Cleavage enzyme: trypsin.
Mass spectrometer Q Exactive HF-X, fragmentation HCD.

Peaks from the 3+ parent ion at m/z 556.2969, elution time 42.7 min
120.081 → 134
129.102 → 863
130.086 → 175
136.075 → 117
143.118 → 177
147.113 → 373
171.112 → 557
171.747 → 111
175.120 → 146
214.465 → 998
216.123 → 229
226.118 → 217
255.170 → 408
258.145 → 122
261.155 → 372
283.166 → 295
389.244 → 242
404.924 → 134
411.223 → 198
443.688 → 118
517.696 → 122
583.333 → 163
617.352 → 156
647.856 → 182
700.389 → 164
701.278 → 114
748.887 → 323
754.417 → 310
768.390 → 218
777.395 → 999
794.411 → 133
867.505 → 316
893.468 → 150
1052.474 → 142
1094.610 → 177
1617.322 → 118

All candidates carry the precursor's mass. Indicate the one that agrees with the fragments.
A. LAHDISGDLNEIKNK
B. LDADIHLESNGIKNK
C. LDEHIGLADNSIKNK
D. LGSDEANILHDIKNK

The answer is D.

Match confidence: 99%
Interpreted peaks:
129.102,y1-H2O
130.086,y1-NH3
143.118,a2
147.113,y1
171.112,b2
258.145,b3
261.155,y2
389.244,y3
583.333,y10++
617.352,y5
647.856,y11++
748.887,y13++
754.417,y6
768.390,y14-H2O++
777.395,y14++
867.505,y7
1094.610,y9